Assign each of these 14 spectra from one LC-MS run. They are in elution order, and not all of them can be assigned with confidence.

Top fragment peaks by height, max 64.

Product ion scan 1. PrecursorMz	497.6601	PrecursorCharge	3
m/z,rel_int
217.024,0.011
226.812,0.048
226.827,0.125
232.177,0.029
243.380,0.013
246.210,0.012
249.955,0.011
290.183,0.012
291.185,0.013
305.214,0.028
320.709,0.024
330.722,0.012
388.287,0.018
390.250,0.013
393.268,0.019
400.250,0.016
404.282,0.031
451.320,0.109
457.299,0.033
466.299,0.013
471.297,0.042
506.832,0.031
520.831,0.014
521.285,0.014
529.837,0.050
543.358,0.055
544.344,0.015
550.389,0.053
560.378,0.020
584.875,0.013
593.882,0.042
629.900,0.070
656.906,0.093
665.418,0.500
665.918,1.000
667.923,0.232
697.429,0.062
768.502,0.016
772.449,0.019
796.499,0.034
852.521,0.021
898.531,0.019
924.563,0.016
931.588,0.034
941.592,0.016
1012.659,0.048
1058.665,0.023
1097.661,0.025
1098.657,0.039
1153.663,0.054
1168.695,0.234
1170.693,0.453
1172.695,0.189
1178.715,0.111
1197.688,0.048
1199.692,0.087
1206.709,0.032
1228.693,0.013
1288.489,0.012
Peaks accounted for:
451.320: y1
697.429: b4-NH3
543.358: b2-NH3
550.389: y2
471.297: b6++
796.499: b5-NH3
931.588: y6
404.282: b1
305.214: whole tag
320.709: b3-NH3++
560.378: b2
941.592: b6
924.563: b6-NH3
544.344: y7++
520.831: b7++
466.299: y6++
Match: (+304.21)-VRPGVQVK(+304.21) (very likely)
Formula: C55[13C]14H121N15[15N]4O16
Precursor mass error: -0.3 ppm
Explained intensity: 13%
Bonds covered: 4 of 7

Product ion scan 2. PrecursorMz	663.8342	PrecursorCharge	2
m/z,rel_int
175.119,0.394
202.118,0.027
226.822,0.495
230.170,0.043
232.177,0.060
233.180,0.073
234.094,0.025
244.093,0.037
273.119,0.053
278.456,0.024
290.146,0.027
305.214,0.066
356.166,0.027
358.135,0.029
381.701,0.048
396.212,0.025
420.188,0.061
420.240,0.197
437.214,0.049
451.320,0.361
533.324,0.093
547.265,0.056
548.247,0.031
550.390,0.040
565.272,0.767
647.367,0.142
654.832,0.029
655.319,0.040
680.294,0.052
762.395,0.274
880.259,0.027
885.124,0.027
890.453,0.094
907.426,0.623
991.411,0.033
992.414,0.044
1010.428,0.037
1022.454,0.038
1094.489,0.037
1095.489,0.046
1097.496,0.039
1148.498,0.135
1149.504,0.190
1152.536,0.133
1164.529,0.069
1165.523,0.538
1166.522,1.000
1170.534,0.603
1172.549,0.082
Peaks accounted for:
565.272: y4
907.426: y7
175.119: y1
762.395: b4
420.240: b1
647.367: b3
890.453: b5
533.324: b2
305.214: whole tag
420.188: y3-NH3
547.265: y4-H2O
273.119: y2-NH3
680.294: y5
437.214: y3
655.319: p-NH3++
244.093: int. DQ
548.247: y4-NH3
358.135: int. NDQ
654.832: p-H2O++
290.146: y2
Match: (+304.21)-DLNDQFDR (near certain)
Formula: C50[13C]7H88N14[15N]2O20
Precursor mass error: +0.2 ppm
Explained intensity: 42%
Bonds covered: 7 of 7

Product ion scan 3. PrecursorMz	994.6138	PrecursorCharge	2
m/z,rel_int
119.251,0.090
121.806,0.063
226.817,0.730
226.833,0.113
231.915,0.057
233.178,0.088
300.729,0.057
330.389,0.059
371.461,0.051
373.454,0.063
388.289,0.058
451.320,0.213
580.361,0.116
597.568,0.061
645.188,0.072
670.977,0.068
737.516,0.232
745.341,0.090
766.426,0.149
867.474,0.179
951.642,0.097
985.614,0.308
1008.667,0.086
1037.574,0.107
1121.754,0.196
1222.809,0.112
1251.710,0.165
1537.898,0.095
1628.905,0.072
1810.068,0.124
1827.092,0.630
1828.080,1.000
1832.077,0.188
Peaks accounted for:
985.614: p-H2O++
737.516: b1
451.320: y1
1121.754: b5
867.474: y5
1251.710: y9
766.426: y4
580.361: y2
1222.809: b6
1037.574: y7
951.642: b3
1537.898: b9
1008.667: b4
Match: (+304.21)-K(+304.21)TLGLTGEEK(+304.21) (near certain)
Formula: C70[13C]21H157N15[15N]6O26
Precursor mass error: -0.2 ppm
Explained intensity: 35%
Bonds covered: 7 of 9

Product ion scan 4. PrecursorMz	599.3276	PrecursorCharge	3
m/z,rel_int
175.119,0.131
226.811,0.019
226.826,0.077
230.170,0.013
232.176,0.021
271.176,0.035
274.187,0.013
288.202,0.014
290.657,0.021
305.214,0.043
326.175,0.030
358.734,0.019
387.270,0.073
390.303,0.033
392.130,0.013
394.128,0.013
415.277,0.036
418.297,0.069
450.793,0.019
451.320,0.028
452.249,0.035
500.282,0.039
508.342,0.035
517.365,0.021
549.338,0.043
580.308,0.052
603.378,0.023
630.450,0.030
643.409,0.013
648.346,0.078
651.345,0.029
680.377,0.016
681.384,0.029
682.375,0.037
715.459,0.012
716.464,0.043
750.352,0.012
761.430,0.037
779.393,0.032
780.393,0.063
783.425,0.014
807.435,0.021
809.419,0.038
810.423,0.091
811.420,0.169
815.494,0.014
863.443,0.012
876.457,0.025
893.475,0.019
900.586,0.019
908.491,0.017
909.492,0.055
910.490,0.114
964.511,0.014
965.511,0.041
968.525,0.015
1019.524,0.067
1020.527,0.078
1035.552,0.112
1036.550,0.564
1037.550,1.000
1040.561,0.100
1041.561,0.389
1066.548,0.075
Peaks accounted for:
175.119: y1
1035.552: b7
648.346: y5
580.308: b2
305.214: whole tag
761.430: y6
452.249: b1
651.345: b3
876.457: y7
807.435: b5
Match: (+304.21)-M(+15.99)QAVGLDLPFQTR (very likely)
Formula: C73[13C]7H131N19[15N]2O23S
Precursor mass error: -0.7 ppm
Explained intensity: 13%
Bonds covered: 8 of 12
Looks chimeric with: (+304.21)-IMMEVIR/2 at m/z 598.35, with y2 288.202, y3 387.270, b2 549.338, b3 680.377, b4 809.419, b5 908.491

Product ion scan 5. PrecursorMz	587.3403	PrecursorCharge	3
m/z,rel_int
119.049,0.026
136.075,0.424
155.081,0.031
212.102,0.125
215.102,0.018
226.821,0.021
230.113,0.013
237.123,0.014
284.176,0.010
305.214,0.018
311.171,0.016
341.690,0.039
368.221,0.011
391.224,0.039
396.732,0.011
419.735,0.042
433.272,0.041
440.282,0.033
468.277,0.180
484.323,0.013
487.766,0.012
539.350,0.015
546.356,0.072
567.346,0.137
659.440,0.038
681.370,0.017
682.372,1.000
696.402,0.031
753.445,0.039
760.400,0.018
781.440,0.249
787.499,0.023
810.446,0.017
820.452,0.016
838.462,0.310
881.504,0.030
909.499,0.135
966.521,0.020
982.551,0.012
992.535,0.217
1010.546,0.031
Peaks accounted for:
546.356: b2
433.272: b1
659.440: b3
696.402: y6-CH4SO
787.499: b4
305.214: whole tag
760.400: y6
810.446: y7-CH4SO
484.323: y4-CH4SO
Match: (+304.21)-QLIQVNPDILM(+15.99)R (very likely)
Formula: C71[13C]7H135N19[15N]2O22S
Precursor mass error: +0.2 ppm
Explained intensity: 8%
Bonds covered: 5 of 11

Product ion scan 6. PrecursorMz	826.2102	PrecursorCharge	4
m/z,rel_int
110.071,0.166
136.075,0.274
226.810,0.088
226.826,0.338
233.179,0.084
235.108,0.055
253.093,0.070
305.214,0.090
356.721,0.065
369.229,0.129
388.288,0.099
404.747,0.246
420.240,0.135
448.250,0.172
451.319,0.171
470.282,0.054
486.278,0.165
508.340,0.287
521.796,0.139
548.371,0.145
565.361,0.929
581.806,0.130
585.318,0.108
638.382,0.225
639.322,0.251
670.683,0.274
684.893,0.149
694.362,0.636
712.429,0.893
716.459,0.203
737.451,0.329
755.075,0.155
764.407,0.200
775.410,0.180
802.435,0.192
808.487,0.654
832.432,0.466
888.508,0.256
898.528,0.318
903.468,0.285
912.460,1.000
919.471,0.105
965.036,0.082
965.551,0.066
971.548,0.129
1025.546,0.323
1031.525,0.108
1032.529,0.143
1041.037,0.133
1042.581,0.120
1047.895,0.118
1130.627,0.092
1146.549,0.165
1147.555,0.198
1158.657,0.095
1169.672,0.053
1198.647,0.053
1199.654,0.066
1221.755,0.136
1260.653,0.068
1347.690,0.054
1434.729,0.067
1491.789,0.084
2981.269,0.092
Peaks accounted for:
912.460: b5
565.361: y3
712.429: y4
694.362: b13+++
1025.546: b6
898.528: y6
508.340: y2
136.075: Imm-Y
670.683: b12+++
639.322: b8++
638.382: y10-NH3++
764.407: b15+++
451.319: y1
110.071: Imm-H
1032.529: b13-NH3++
1221.755: y9
420.240: b1
1041.037: b13++
581.806: b7++
1130.627: y16-NH3++
305.214: whole tag
253.093: int. HD
356.721: y4++
Match: (+304.21)-DYTLDIHDENGK(+304.21)APLLSVFGGK(+304.21) (near certain)
Formula: C131[13C]21H240N30[15N]6O44
Precursor mass error: -1.8 ppm
Explained intensity: 52%
Bonds covered: 13 of 21
Looks chimeric with: (+304.21)-YGIVAYASSLDQAGPMVSSVR/3 at m/z 825.77, with y4 448.250, b4 737.451, y7 775.410, b5 808.487, y8 832.432, y9 903.468, b6 971.548, y10 1031.525, b7 1042.581, y11 1146.549

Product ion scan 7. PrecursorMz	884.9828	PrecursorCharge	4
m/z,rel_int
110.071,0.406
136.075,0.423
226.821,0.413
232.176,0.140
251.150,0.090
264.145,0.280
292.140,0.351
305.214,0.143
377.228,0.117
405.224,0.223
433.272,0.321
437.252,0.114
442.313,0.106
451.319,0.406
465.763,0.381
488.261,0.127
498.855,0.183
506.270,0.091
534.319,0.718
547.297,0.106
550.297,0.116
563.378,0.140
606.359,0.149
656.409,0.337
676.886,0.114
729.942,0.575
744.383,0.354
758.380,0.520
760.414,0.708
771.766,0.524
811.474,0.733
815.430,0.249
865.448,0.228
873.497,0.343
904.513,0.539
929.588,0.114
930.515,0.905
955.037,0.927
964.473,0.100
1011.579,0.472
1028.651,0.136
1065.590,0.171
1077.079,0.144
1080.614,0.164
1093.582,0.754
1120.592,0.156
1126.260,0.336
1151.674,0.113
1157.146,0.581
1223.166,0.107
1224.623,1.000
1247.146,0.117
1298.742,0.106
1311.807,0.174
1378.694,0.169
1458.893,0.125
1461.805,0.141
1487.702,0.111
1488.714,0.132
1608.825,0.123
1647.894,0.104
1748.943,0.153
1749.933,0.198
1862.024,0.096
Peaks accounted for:
1224.623: b8
955.037: y10++
930.515: b6
1093.582: b7
811.474: y8++
534.319: b2
760.414: b4
1157.146: y14++
729.942: y7++
904.513: y9++
771.766: y14+++
758.380: b11++
1011.579: y11++
136.075: Imm-Y
110.071: Imm-H
451.319: y1
292.140: int. PGH
873.497: b5
656.409: y6++
433.272: b1
865.448: b13++
405.224: int. PGHL
498.855: y3++
1311.807: y6
1065.590: a7
1378.694: b10
305.214: whole tag
563.378: y4++
442.313: y2++
506.270: int. PGHLT
251.150: int. HL
Match: (+304.21)-QTPEIGYMPGHLTWYFGEELK(+304.21)K(+304.21) (near certain)
Formula: C147[13C]21H253N31[15N]6O43S
Precursor mass error: +0.7 ppm
Explained intensity: 71%
Bonds covered: 18 of 21

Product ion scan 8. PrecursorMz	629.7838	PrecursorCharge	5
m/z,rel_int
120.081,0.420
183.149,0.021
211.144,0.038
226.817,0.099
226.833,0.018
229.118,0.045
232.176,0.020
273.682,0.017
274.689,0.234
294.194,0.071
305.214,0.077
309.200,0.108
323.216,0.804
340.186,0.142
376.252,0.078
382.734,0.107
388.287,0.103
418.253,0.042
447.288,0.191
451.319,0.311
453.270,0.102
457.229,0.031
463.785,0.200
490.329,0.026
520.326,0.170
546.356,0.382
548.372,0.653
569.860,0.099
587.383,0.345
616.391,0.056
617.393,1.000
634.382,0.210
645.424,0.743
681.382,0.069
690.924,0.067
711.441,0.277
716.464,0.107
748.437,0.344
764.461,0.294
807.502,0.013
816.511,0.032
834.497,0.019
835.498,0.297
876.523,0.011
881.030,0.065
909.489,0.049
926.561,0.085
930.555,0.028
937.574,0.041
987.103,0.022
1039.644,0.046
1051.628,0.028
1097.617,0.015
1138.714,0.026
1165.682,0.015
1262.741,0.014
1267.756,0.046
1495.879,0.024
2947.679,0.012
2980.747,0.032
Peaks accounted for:
617.393: b4
323.216: y3++
645.424: y3
548.372: y2
120.081: Imm-F
546.356: b3
587.383: int. PGK(+304.21)
748.437: y11-H2O++
451.319: y1
835.498: b6
764.461: b5
711.441: b9++
274.689: y2++
447.288: b2
340.186: int. PLE
716.464: y4
453.270: int. PLEI
926.561: int. PGK(+304.21)PLE
376.252: b1
305.214: whole tag
681.382: int. PLEIVE
881.030: b12++
229.118: int. VE
937.574: b13++
211.144: int. PL
816.511: b11++
457.229: int. VEID
1051.628: b15++
930.555: y6
490.329: int. GK(+304.21)
1495.879: y11-H2O
987.103: b14++
183.149: int. PL-CO
1165.682: b17++
807.502: b11-H2O++
Match: (+304.21)-AAVAFAPGK(+304.21)PLEIVEIDVAPPK(+304.21) (near certain)
Formula: C129[13C]21H245N27[15N]6O38
Precursor mass error: +1.5 ppm
Explained intensity: 82%
Bonds covered: 18 of 21

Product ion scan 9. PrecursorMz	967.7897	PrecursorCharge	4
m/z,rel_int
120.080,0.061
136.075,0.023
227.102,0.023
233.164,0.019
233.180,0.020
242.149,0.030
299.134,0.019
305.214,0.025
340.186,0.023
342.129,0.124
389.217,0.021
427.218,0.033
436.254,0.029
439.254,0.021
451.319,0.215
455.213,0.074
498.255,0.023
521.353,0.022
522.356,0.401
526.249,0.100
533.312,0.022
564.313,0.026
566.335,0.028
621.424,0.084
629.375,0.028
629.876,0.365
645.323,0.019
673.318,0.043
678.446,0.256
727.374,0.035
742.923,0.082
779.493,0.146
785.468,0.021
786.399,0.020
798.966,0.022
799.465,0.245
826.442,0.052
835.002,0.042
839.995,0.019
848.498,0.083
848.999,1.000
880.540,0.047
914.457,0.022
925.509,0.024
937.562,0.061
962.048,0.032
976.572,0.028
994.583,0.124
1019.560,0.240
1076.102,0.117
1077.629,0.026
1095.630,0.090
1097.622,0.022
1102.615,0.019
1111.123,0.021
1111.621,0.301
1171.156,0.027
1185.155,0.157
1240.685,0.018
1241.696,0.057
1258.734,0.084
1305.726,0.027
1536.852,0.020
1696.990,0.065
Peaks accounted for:
848.999: b9++
522.356: y2
629.876: b5++
1111.621: b14++
678.446: y4
799.465: b8++
1019.560: b12++
451.319: y1
1185.155: b15++
779.493: y5
342.129: int. PED
994.583: y8
1076.102: b13++
526.249: int. PEDLA
1095.630: y9
621.424: y3
1258.734: b5
742.923: b7++
455.213: int. PEDL
1696.990: b9
937.562: y7
120.080: Imm-F
1241.696: b16++
826.442: b4
880.540: y6
673.318: int. PEDLAF
727.374: b3
962.048: b11++
242.149: int. LQ
436.254: b1
976.572: y8-H2O
1305.726: b17++
1077.629: y9-H2O
564.313: b2
305.214: whole tag
136.075: Imm-Y
340.186: int. PEL
227.102: int. PE
389.217: int. FLQ
439.254: int. PELV
839.995: b9-H2O++
1102.615: b14-H2O++
1240.685: y10-H2O
Match: (+304.21)-MQYVK(+304.21)PELVPEDLAFLQYTGGTTGVAK(+304.21) (near certain)
Formula: C159[13C]21H286N34[15N]6O50S
Precursor mass error: -0.4 ppm
Explained intensity: 90%
Bonds covered: 24 of 26

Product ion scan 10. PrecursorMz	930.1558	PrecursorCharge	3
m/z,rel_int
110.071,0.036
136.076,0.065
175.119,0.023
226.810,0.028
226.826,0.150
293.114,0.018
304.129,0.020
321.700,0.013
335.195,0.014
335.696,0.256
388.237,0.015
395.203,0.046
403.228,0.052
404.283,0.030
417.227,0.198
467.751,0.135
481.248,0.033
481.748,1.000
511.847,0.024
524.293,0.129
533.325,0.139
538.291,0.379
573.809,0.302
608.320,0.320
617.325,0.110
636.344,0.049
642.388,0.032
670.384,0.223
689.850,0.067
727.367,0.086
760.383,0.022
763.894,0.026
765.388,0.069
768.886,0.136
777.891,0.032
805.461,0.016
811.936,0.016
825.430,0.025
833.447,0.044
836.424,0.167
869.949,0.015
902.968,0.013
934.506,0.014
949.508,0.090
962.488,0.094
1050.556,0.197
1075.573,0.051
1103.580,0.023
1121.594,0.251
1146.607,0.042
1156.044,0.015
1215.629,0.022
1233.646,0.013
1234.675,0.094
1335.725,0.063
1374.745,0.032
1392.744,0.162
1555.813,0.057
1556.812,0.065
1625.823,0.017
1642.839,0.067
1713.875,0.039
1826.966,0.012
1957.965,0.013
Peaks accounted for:
481.748: b5++
538.291: b6++
608.320: b8-H2O++
573.809: b7++
335.696: b3++
1121.594: y10
670.384: b3
417.227: b4++
1050.556: y9
836.424: y7
1392.744: y13
533.325: b2
768.886: b11-H2O++
617.325: b8++
1234.675: y11
962.488: b5
949.508: y8
727.367: b10++
765.388: y6
689.850: b9-H2O++
1642.839: y15
136.076: Imm-Y
1556.812: y14 13C
1335.725: y12
1555.813: y14
1075.573: b6
636.344: y5
395.203: y3
833.447: b4
1146.607: b7
1713.875: y16
110.071: Imm-H
777.891: b11++
642.388: a3
1374.745: y13-H2O
404.283: b1
825.430: b12-H2O++
175.119: y1
1103.580: y10-H2O
1215.629: b8-H2O
293.114: int. YE
1625.823: y15-NH3
869.949: b13++
1233.646: b8
1826.966: y17
Match: (+304.21)-VEHYEIASYGTLATLAEQLGYR (near certain)
Formula: C120[13C]7H195N29[15N]2O39
Precursor mass error: +1.9 ppm
Explained intensity: 88%
Bonds covered: 19 of 21

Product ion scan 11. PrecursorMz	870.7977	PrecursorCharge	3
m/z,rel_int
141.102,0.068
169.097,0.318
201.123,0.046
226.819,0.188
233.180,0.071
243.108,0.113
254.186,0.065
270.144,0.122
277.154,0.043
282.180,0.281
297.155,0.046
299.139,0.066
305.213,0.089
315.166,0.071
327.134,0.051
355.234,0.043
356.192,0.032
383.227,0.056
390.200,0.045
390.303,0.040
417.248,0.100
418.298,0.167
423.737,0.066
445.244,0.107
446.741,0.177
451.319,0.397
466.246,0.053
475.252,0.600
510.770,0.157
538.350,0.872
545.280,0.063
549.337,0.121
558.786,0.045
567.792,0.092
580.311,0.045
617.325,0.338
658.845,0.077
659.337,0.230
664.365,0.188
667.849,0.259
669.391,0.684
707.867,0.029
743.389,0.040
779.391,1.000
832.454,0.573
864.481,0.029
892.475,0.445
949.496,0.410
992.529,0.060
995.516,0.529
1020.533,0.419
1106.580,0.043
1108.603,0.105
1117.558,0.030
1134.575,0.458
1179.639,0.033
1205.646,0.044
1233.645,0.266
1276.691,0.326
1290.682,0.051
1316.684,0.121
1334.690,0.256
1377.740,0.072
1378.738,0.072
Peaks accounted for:
779.391: b4
538.350: y2
669.391: y3
832.454: y4
995.516: y5
1134.575: b8
892.475: b5
1020.533: b7
949.496: b6
451.319: y1
1276.691: y8
169.097: int. PA
282.180: int. PAI
1233.645: b9
1334.690: b10
664.365: b3
418.298: b1
270.144: int. TPA
549.337: b2
1316.684: b10-H2O
243.108: int. GAN
445.244: int. PAIY
1108.603: y6
305.213: whole tag
1378.738: y9 13C
1377.740: y9
315.166: int. NVT
141.102: int. PA-CO
299.139: int. YY-CO
383.227: int. TPAI
327.134: int. YY
297.155: int. NVT-H2O
201.123: int. VT
1205.646: a9
277.154: int. IY
1106.580: a8
390.303: a1
1179.639: y7
356.192: int. LGAN
1117.558: b8-NH3
864.481: a5
Match: (+304.21)-LMDDLGANVTPAIYYMSK(+304.21) (near certain)
Formula: C105[13C]14H190N22[15N]4O34S2
Precursor mass error: -0.7 ppm
Explained intensity: 76%
Bonds covered: 17 of 17

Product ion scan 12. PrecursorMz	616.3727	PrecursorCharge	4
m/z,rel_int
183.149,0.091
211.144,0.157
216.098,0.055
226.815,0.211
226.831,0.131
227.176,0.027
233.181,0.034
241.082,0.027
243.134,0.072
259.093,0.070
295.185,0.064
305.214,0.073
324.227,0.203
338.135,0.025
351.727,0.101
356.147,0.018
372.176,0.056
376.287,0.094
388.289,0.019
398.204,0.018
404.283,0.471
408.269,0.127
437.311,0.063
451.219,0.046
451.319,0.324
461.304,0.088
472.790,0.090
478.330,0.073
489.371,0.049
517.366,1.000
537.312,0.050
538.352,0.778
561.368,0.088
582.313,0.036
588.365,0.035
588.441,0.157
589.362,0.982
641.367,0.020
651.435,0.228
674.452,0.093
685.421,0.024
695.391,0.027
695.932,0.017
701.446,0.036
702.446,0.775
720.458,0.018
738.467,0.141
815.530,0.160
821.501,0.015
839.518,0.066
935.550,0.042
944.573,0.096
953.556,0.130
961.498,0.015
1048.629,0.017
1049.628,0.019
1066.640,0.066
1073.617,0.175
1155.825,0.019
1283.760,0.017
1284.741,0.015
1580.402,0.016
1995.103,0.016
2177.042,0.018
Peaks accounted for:
589.362: b3
538.352: y2
702.446: b4
404.283: b1
451.319: y1
651.435: y3
324.227: int. PLL
1073.617: b7
815.530: b5
211.144: int. PL
738.467: y4
953.556: y6
944.573: b6
376.287: a1
674.452: a4
183.149: int. PL-CO
461.304: b2
561.368: a3
305.214: whole tag
243.134: int. LE
259.093: int. EE
839.518: y5
1066.640: y7
437.311: int. PLLI
372.176: int. LEE
216.098: int. NT
935.550: y6-H2O
241.082: int. EE-H2O
227.176: int. IL
338.135: int. EEP-H2O
685.421: b4-NH3
1049.628: y7-H2O 13C
720.458: y4-H2O
356.147: int. EEP
1283.760: b9
1048.629: y7-H2O
821.501: y5-H2O
Match: (+304.21)-VGQILEEPLLINTSLSK(+304.21) (near certain)
Formula: C99[13C]14H194N22[15N]4O33
Precursor mass error: -1.5 ppm
Explained intensity: 71%
Bonds covered: 15 of 16

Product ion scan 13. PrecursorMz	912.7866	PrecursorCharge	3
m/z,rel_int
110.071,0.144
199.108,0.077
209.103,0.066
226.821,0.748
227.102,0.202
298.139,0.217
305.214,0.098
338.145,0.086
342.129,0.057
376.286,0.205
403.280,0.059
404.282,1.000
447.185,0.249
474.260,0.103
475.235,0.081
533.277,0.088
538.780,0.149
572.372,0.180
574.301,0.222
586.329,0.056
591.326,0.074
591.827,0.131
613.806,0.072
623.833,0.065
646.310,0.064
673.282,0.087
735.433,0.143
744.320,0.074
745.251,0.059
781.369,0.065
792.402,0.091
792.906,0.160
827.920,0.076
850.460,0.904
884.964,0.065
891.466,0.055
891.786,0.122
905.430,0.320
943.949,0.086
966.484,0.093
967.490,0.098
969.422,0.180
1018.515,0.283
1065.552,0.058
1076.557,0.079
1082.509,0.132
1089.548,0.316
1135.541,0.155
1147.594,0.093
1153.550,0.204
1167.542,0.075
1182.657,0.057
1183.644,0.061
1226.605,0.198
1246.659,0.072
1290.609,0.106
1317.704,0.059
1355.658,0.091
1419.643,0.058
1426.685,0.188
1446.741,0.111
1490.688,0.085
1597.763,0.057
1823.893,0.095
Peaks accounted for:
404.282: b1
850.460: b5
905.430: y8-CH4SO
1089.548: y10-CH4SO
1018.515: y9-CH4SO
447.185: int. PAYD
298.139: int. PEA
376.286: a1
1153.550: y10
227.102: int. PE
1226.605: y11-CH4SO
1426.685: y13-CH4SO
572.372: b3
969.422: y8
792.906: b12++ 13C
1135.541: y10-H2O
110.071: Imm-H
735.433: b4
1082.509: y9
1446.741: b11
1290.609: y11
305.214: whole tag
1147.594: b8
792.402: b12++
1355.658: y12-CH4SO
673.282: int. PAYDPE
338.145: int. AEH
943.949: y17++
1490.688: y13
1076.557: b7
199.108: int. PE-CO
827.920: b13++
1246.659: b9
209.103: int. HA
781.369: y6
1317.704: b10
1419.643: y12
342.129: int. DPE
586.329: y5-CH4SO
Match: (+304.21)-VPAYDPEAVAEHAIGMMM(+15.99)TLNR (toss-up); else (+304.21)-VPAYDPEAVAEHAIGMM(+15.99)MTLNR (toss-up)

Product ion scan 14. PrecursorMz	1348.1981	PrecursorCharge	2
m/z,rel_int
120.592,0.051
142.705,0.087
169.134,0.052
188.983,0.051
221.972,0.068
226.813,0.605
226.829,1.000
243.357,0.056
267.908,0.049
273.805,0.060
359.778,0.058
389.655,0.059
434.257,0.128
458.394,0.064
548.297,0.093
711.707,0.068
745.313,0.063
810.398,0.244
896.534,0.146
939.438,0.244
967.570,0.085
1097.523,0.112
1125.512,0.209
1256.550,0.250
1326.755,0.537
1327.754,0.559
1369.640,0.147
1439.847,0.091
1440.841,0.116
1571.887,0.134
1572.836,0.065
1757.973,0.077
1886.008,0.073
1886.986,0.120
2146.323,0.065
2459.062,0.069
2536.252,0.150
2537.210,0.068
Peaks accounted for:
1327.754: y12 13C
1326.755: y12
1256.550: b7
810.398: b4
939.438: b5
1125.512: b6
1369.640: b8
896.534: y8
434.257: b1
1440.841: y13 13C
1097.523: a6
548.297: b2
1439.847: y13
967.570: y9
1886.008: y16
Match: (+304.21)-ENFDEWMIPVYAPAPFIPVR (very likely)
Formula: C123[13C]7H188N26[15N]2O32S
Precursor mass error: -0.9 ppm
Explained intensity: 49%
Bonds covered: 9 of 19

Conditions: Digested with trypsin. Mass spectrometer: Orbitrap Fusion Lumos.